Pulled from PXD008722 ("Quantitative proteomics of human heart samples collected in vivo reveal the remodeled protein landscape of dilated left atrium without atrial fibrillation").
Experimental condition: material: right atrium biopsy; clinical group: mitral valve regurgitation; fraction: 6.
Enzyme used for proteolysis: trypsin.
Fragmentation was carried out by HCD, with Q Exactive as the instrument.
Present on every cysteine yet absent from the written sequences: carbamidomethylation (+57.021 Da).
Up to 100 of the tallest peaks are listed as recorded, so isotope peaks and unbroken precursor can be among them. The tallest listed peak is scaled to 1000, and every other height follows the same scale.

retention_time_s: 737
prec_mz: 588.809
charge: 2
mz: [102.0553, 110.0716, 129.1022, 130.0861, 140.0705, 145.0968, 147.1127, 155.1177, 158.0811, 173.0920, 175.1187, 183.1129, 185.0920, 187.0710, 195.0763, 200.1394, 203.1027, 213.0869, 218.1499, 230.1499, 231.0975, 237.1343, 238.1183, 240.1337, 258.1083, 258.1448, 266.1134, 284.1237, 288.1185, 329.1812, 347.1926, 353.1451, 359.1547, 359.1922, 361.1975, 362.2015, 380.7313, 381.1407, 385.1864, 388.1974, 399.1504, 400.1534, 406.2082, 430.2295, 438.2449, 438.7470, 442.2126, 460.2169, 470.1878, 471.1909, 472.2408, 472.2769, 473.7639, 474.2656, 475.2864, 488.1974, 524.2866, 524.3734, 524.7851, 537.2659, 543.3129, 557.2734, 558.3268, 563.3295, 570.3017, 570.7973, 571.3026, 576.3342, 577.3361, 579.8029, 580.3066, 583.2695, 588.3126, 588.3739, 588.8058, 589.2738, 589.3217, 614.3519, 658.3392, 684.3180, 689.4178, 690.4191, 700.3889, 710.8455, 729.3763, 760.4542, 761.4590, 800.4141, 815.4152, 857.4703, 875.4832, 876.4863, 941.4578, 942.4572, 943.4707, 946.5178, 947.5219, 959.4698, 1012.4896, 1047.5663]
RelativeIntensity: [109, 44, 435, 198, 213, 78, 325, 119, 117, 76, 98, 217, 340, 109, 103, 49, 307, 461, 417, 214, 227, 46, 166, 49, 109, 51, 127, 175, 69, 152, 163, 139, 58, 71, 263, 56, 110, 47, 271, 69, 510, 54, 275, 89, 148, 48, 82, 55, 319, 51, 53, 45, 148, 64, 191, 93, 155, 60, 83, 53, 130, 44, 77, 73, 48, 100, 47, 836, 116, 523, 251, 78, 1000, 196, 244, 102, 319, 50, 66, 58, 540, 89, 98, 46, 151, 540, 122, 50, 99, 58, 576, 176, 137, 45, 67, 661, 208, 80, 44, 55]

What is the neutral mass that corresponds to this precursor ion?
The neutral mass is 1175.603 Da, from (m/z − 1.00728) × 2.

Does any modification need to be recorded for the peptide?
No reportable modification.

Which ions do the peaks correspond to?
y5 576.3342, y9 946.5178, y8 875.4832, y7 760.4542, y6 689.4178, parent-H2O++ 579.8029, b4-H2O 399.1504, b2-H2O 213.0869, y1-H2O 129.1022, y2 218.1499, y1 147.1127, b5-H2O 470.1878, a2 203.1027, parent-H2O++ isotope 580.3066, parent++ 588.8058, b2 231.0975, internal TK 230.1499, y9 isotope 947.5219, y1-NH3 130.0861, y4 475.2864, y8 isotope 876.4863, b3-H2O 284.1237, y3 347.1926, y10++ 524.2866, y3-H2O 329.1812, y8++ 438.2449, y9++ 473.7639, b9-H2O 941.4578, y7 isotope 761.4590, y5 isotope 577.3361, y7++ 380.7313, internal ADA 258.1083, internal AD 187.0710, a1 102.0553, b5 488.1974, internal TKEA 430.2295, y6 isotope 690.4191, y10++ isotope 524.7851, b9 959.4698, internal TA-CO 145.0968, b6-H2O 583.2695, y5-H2O 558.3268, internal TA 173.0920, internal TKE 359.1922, internal TAD 288.1185, y9++ isotope 474.2656, b7-H2O 684.3180, y8-H2O 857.4703, internal TADA 359.1547, y10 1047.5663, b4-H2O isotope 400.1534, internal KE 258.1448, b5-H2O isotope 471.1909, y2-H2O 200.1394, internal KE-H2O 240.1337, y8++ isotope 438.7470, b9-H2O isotope 942.4572, internal ITKE 472.2769, b10-H2O 1012.4896

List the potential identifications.
- ETADAITKEAK 0.99

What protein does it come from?
Receptor expression-enhancing protein 5 (REEP5, Q00765), residues 165 to 175.

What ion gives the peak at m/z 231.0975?
At m/z 231.0975: b2, corresponding to the first 2 residues (ET), charge 1+.

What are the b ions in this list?
b2, b5 and b9.

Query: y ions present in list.
y1, y2, y3, y4, y5, y6, y7, y8, y9 and y10.